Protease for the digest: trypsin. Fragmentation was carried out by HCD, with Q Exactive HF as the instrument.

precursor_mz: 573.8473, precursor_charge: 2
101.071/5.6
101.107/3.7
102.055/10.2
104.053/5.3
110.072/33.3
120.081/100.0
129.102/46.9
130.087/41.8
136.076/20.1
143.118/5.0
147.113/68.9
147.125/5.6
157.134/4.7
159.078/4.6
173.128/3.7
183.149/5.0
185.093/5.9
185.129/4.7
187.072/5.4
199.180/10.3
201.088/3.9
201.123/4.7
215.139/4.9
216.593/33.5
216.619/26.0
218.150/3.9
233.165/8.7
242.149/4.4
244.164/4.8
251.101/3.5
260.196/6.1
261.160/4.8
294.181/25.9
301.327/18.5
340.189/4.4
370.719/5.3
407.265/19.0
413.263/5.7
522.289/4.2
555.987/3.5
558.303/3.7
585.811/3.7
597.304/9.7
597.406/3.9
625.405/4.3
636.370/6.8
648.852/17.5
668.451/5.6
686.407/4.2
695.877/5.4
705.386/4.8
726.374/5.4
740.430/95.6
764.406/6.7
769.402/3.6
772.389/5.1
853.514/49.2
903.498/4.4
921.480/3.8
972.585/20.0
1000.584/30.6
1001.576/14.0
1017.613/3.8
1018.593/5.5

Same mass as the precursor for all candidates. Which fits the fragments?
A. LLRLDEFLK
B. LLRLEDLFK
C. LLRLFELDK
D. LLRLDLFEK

B
b and y ions matched: 7 for A, 9 for B, 3 for C and 3 for D.

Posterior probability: 98%
Peaks accounted for:
101.107 → Imm-K
102.055 → Imm-E
120.081 → Imm-F
129.102 → y1-H2O
130.087 → y1-NH3
147.113 → y1
199.180 → a2
233.165 → int. LF-CO
261.160 → int. LF
294.181 → y2
370.719 → b6++
407.265 → y3
522.289 → y4
597.406 → a5
625.405 → b5
740.430 → b6
853.514 → b7
903.498 → y7-NH3
972.585 → a8
1000.584 → b8